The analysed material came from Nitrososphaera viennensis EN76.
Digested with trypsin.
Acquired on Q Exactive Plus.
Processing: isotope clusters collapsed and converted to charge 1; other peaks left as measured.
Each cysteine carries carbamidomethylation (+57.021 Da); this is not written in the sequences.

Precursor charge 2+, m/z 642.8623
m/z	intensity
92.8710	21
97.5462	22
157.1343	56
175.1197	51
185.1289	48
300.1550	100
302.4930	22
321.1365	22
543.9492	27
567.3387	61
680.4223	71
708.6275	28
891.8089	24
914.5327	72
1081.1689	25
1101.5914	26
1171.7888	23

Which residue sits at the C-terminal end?
Arginine, i.e. R.

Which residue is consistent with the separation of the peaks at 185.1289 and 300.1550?
It works out to 115.0261, which fits aspartate (D) (residue mass 115.0269).

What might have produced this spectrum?
ALDAPHIGHVVR
Estimated confidence: almost certain, 99%

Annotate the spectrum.
a2 (157.13), y1 (175.12), b2 (185.13), b3 (300.16), y5 (567.34), y6 (680.42), y8 (914.53)